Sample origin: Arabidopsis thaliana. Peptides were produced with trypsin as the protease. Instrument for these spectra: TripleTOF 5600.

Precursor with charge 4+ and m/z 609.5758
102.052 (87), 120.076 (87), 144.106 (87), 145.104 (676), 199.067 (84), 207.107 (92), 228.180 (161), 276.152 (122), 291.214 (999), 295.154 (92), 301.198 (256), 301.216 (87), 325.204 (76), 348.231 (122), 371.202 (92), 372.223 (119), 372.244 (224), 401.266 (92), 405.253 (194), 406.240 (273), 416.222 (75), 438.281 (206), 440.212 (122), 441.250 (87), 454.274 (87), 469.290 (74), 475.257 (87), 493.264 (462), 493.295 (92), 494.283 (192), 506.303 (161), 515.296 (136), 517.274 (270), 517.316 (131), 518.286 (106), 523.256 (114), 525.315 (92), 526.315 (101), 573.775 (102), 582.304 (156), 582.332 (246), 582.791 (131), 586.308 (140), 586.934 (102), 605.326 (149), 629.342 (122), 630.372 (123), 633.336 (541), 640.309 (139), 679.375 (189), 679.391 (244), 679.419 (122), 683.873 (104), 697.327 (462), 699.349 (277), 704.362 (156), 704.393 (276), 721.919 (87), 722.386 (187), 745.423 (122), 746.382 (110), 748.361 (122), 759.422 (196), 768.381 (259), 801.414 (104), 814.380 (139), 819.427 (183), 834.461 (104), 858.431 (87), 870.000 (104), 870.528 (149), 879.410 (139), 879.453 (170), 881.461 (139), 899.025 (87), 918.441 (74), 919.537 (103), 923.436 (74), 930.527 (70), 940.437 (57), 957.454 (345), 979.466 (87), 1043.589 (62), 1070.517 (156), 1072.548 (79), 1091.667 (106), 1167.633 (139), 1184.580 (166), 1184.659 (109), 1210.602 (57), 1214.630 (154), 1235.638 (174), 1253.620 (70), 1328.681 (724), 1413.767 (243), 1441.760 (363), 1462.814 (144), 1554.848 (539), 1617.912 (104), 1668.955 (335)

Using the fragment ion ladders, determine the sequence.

The precursor ion at m/z 609.5758 carries charge 4+, so its neutral mass is 2434.274 Da.

y-ion series, C-terminus onward, starting at 19.018 (water plus a proton):
y1 291.214: +272.196 = K(+144.10)
y2 406.240: +115.026 = D
y3 493.264: +87.024 = S
y4 640.309: +147.045 = M(+15.99)
y5 697.327: +57.018 = G
y6 768.381: +71.054 = A
y7 881.461: +113.080 = L/I
From the last y ion up to MH+: 1553.82 = an unresolved gap

b ladder, read from the N-terminal end, beginning with a proton (1.007):
b? 469.290: +468.283 = an unresolved gap
b? 699.349: +230.059 = tentatively D + D
b? 814.380: +115.031 = D
b? 1214.630: +400.250 = a mass that would fit K(+144.10) + Q
b? 1328.681: +114.051 = N
b? 1441.760: +113.079 = L/I
b? 1554.848: +113.088 = L/I

Putting the steps together: {468.283}{230.059}D{400.250}NLLLAGM(+15.99)SDK(+144.10). This is not a full sequence. I and L are not distinguished.

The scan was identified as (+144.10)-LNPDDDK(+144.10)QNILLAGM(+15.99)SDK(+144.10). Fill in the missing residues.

The gap of 468.283 is (+144.10)-LNP, calculated 468.282.
The gap of 230.059 is DD, calculated 230.054.
The gap of 400.250 is K(+144.10)Q, calculated 400.256.
Total: 2434.274 Da calculated, 2434.274 Da from the precursor.

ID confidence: 0.99
Peak labels: 291.214 is y1, 406.240 is y2, 469.290 is b3, 475.257 is y3-H2O, 493.264 is y3, 605.326 is precursor-NH3++++, 633.336 is y5-CH4SO, 640.309 is y4, 697.327 is y5, 699.349 is b5, 768.381 is y6, 814.380 is b6, 834.461 is b12++, 881.461 is y7, 1214.630 is b8, 1328.681 is b9, 1413.767 is a10, 1441.760 is b10, 1554.848 is b11